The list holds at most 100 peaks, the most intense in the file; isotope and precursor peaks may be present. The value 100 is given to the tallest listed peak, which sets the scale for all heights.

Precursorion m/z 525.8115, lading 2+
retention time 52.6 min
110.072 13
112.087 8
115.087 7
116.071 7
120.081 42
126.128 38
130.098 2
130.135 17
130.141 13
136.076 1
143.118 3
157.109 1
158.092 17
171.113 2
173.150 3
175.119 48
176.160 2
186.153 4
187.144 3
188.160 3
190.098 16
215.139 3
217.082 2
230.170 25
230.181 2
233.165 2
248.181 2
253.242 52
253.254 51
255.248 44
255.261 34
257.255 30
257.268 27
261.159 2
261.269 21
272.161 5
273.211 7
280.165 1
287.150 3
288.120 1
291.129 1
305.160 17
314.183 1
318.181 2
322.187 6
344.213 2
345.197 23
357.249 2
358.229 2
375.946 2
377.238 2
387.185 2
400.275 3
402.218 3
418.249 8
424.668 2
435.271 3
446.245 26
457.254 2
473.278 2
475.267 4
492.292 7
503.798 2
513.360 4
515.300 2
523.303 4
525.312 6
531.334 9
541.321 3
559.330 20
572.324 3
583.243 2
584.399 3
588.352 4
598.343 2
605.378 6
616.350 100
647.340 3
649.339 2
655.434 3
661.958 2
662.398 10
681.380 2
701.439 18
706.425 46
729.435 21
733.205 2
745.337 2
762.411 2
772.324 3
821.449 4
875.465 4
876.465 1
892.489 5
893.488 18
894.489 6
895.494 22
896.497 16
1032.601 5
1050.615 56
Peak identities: 175.119 is y1 +R, 322.187 is y2 +F, 435.271 is y3 +I, 492.292 is y4 +G, 605.378 is y5 +L, 706.425 is y6 +T, 345.197 is b1 +(+229.16)-D, 446.245 is b2 +T, 559.330 is b3 +L, 616.350 is b4 +G, 729.435 is b5 +I, 157.109 is y1-H2O, 158.092 is y1-NH3, 305.160 is y2-NH3, 475.267 is y4-NH3, 588.352 is y5-NH3, 541.321 is b3-H2O, 598.343 is b4-H2O, 418.249 is a2, 531.334 is a3, 701.439 is a5, 1050.615 is precursor, 143.118 is int LG-CO, 171.113 is int LG, 187.144 is int TL-CO, 215.139 is int TL, 233.165 is int IF-CO, 261.159 is int IF, 272.161 is int TLG, 318.181 is int GIF, 112.087 is imm. R-NH3, 120.081 is imm. F, 230.170 is tag ion, 126.128 is reporter, 130.135 is reporter, 130.141 is reporter
Best hit: (+229.16)-DTLGIFR (70%); alternatively (+229.16)-DTLGLFR (30%)

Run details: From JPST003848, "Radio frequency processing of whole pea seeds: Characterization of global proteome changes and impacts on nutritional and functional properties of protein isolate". The sample was prepared from Lathyrus oleraceus subsp. oleraceus. Sample conditions: material: seed protein isolate. The peptides result from digestion with trypsin. These spectra were measured on Q Exactive.